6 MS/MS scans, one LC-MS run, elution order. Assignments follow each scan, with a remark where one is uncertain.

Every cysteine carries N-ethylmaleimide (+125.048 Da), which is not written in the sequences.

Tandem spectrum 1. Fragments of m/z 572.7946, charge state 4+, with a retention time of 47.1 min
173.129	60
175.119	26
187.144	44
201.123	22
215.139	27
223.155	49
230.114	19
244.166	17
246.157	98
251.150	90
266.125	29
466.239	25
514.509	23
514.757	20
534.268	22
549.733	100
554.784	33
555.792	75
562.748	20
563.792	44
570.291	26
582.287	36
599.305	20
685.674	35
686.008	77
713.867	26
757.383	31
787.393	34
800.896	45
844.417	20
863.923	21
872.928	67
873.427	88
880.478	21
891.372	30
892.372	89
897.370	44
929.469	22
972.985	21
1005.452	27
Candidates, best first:
* LTQSLGSSSTSVHSKPSPSNSAK at M+1, 0.90
Explained peaks:
173.129	60	n/a
175.119	26	n/a
187.144	44	a2
201.123	22	y2-NH3
215.139	27	b2
223.155	49	n/a
230.114	19	n/a
244.166	17	n/a
246.157	98	n/a
251.150	90	n/a
266.125	29	n/a
466.239	25	n/a
514.509	23	n/a
514.757	20	n/a
534.268	22	y16+++
549.733	100	n/a
554.784	33	n/a
555.792	75	n/a
562.748	20	n/a
563.792	44	n/a
570.291	26	y11++
582.287	36	y18+++
599.305	20	n/a
685.674	35	n/a
686.008	77	n/a
713.867	26	y14++
757.383	31	y15++
787.393	34	y8
800.896	45	y16++
844.417	20	y17++
863.923	21	y18-H2O++
872.928	67	y18++
873.427	88	y18++ iso1
880.478	21	n/a
891.372	30	n/a
892.372	89	n/a
897.370	44	n/a
929.469	22	y19++
972.985	21	y20++
1005.452	27	n/a

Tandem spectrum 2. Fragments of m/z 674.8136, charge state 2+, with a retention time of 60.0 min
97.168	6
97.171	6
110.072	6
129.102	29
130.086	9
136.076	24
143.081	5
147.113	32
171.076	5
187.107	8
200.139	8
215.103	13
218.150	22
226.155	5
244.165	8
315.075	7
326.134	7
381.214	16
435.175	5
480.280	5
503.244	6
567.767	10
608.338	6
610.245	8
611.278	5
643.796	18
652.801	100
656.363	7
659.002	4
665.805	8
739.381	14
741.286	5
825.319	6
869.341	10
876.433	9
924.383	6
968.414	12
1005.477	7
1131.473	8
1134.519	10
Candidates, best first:
* [Delta:H(2)C(2)]-TSEEHMQVYAK, 0.70
Explained peaks:
97.168	6	n/a
97.171	6	n/a
110.072	6	imm(H)
129.102	29	y1-H2O
130.086	9	y1-NH3
136.076	24	imm(Y)
143.081	5	n/a
147.113	32	y1
171.076	5	n/a
187.107	8	a2
200.139	8	y2-H2O
215.103	13	b2
218.150	22	y2
226.155	5	n/a
244.165	8	n/a
315.075	7	n/a
326.134	7	b3-H2O
381.214	16	y3
435.175	5	b7++
480.280	5	y4
503.244	6	y8++
567.767	10	y9++
608.338	6	y5
610.245	8	b5
611.278	5	y10++
643.796	18	n/a
652.801	100	n/a
656.363	7	n/a
659.002	4	n/a
665.805	8	p-H2O++
739.381	14	y6
741.286	5	b6
825.319	6	n/a
869.341	10	b7
876.433	9	y7
924.383	6	n/a
968.414	12	b8
1005.477	7	y8
1131.473	8	b9
1134.519	10	y9

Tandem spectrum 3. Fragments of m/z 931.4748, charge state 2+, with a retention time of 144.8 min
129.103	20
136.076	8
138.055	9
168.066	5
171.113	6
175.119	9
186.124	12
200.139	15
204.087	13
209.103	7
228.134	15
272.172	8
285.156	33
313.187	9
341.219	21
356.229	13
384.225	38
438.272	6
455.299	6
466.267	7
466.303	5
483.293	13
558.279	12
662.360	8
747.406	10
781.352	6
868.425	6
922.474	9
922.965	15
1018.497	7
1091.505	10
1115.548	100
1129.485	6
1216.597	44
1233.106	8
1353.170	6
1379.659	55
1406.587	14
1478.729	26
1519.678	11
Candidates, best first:
* GINVVYTPPQSFQ[Deamidated]SAPR, 0.45
* GINVVYTPPQ[Deamidated]SFQSAPR, 0.45
Localization is not certain.
Explained peaks (first sequence):
129.103	20	n/a
136.076	8	imm(Y)
138.055	9	n/a
168.066	5	n/a
171.113	6	b2
175.119	9	y1
186.124	12	n/a
200.139	15	int. IN-CO
204.087	13	n/a
209.103	7	n/a
228.134	15	int. IN
272.172	8	y2
285.156	33	b3
313.187	9	int. NVV
341.219	21	n/a
356.229	13	a4
384.225	38	b4
438.272	6	n/a
455.299	6	a5
466.267	7	b5-NH3
466.303	5	n/a
483.293	13	b5
558.279	12	y10++
662.360	8	n/a
747.406	10	b7
781.352	6	n/a
868.425	6	n/a
922.474	9	p-H2O++
922.965	15	p-NH3++
1018.497	7	y9
1091.505	10	n/a
1115.548	100	y10
1129.485	6	n/a
1216.597	44	y11
1233.106	8	n/a
1353.170	6	n/a
1379.659	55	y12
1406.587	14	n/a
1478.729	26	y13
1519.678	11	n/a

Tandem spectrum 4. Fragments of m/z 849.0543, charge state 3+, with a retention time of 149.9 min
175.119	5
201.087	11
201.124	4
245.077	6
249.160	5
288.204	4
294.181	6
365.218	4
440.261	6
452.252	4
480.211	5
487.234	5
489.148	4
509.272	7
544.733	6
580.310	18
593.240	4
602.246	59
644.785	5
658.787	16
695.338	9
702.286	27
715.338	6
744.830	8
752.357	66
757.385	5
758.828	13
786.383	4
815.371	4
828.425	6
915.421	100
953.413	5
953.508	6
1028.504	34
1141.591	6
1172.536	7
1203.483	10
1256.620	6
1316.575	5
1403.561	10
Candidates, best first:
* AEPNM[Oxidation]KVEDEEDLLYGDAGSAFK at M+1, 0.98
Explained peaks:
175.119	5	n/a
201.087	11	b2
201.124	4	n/a
245.077	6	int. ED
249.160	5	n/a
288.204	4	n/a
294.181	6	y2
365.218	4	y3
440.261	6	n/a
452.252	4	y4
480.211	5	n/a
487.234	5	int. PNM[Oxidation]K
489.148	4	int. DEED
509.272	7	y5
544.733	6	n/a
580.310	18	y6
593.240	4	n/a
602.246	59	n/a
644.785	5	n/a
658.787	16	n/a
695.338	9	y7
702.286	27	b12++
715.338	6	n/a
744.830	8	n/a
752.357	66	y8
757.385	5	n/a
758.828	13	b13++
786.383	4	b7
815.371	4	b14++
828.425	6	n/a
915.421	100	b8
953.413	5	n/a
953.508	6	n/a
1028.504	34	y10
1141.591	6	y11
1172.536	7	y21++
1203.483	10	n/a
1256.620	6	y12
1316.575	5	n/a
1403.561	10	b12

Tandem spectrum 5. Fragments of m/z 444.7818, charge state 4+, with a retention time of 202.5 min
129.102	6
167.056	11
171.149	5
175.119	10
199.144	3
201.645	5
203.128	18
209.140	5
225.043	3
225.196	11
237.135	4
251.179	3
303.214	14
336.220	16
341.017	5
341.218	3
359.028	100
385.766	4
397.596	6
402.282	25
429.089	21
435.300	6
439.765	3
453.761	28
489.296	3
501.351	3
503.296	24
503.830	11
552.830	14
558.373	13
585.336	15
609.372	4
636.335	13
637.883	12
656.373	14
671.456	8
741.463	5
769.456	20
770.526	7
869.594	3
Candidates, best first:
* SRLLDALHVVLGVVKR at M+1, 0.99
Explained peaks:
129.102	6	n/a
167.056	11	n/a
171.149	5	int. VV-CO
175.119	10	y1
199.144	3	int. VV
201.645	5	y3++
203.128	18	n/a
209.140	5	int. HV-CO
225.043	3	n/a
225.196	11	n/a
237.135	4	int. HV
251.179	3	y4++
303.214	14	y2
336.220	16	y9+++
341.017	5	n/a
341.218	3	n/a
359.028	100	n/a
385.766	4	y7++
397.596	6	y11+++
402.282	25	y3
429.089	21	n/a
435.300	6	y8++
439.765	3	n/a
453.761	28	b8++
489.296	3	n/a
501.351	3	y4
503.296	24	b9++
503.830	11	y9++
552.830	14	b10++
558.373	13	y5
585.336	15	b5
609.372	4	b11++
636.335	13	n/a
637.883	12	b12++
656.373	14	b6
671.456	8	y6
741.463	5	a7
769.456	20	b7
770.526	7	y7
869.594	3	y8

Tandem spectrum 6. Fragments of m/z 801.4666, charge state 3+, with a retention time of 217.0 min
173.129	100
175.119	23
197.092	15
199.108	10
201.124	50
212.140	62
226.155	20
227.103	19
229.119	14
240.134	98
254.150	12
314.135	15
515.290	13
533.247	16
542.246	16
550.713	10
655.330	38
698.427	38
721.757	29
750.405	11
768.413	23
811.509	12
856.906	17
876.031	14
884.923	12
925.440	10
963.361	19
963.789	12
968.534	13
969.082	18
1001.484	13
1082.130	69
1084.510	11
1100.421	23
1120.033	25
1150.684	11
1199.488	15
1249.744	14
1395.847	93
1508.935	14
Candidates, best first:
* [Delta:H(2)C(2)]-VNPESVELLPLEIEKDVLLVK, 0.35
Explained peaks:
173.129	100	n/a
175.119	23	n/a
197.092	15	n/a
199.108	10	n/a
201.124	50	n/a
212.140	62	a2
226.155	20	n/a
227.103	19	n/a
229.119	14	n/a
240.134	98	b2
254.150	12	n/a
314.135	15	int. PES
515.290	13	n/a
533.247	16	n/a
542.246	16	int. PESVE
550.713	10	n/a
655.330	38	int. PESVEL
698.427	38	y12++
721.757	29	y19+++
750.405	11	n/a
768.413	23	n/a
811.509	12	y14++
856.906	17	n/a
876.031	14	y15++
884.923	12	n/a
925.440	10	n/a
963.361	19	n/a
963.789	12	n/a
968.534	13	n/a
969.082	18	y17++
1001.484	13	n/a
1082.130	69	y19++
1084.510	11	n/a
1100.421	23	n/a
1120.033	25	n/a
1150.684	11	n/a
1199.488	15	n/a
1249.744	14	n/a
1395.847	93	y12
1508.935	14	y13

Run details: The sample under study is from Drosophila melanogaster. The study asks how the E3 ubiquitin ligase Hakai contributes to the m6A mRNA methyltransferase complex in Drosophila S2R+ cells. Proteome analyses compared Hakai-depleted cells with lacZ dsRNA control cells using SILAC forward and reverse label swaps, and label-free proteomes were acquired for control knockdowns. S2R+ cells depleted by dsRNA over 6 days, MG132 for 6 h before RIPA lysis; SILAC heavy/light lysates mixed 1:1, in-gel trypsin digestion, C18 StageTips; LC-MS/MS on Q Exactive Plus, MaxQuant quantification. Conditions of this sample: strain: S2R+; material: cells; genotype: control knockdown (lacZ dsRNA). The proteins underwent trypsin digestion. Acquired on Q Exactive Plus with HCD.